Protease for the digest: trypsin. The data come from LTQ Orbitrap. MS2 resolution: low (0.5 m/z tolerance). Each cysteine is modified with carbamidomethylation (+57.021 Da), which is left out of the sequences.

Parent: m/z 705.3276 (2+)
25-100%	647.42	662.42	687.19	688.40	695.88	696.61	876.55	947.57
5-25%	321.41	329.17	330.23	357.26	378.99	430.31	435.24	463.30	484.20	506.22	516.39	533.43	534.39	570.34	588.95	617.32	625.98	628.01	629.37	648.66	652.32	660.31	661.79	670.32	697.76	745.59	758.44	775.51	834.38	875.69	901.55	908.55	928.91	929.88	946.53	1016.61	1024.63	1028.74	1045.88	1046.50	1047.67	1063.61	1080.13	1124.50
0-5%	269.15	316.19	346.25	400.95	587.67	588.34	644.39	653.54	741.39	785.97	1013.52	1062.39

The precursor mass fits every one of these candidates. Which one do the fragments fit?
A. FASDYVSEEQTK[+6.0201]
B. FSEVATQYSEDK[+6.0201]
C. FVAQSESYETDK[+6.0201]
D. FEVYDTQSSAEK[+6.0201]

Final answer: B, FSEVATQYSEDK[+6.0201].

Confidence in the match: 0.99
Fragment ions:
695.88 p-H2O++
947.57 y8
876.55 y7
647.42 y5
1046.50 y9
484.20 y4
775.51 y6
534.39 b5
1047.67 y9 iso1
516.39 b5-H2O
617.32 b6-H2O
463.30 b4
908.55 b8-H2O
758.44 y6-NH3
629.37 y5-H2O
346.25 b3-H2O
1013.52 b9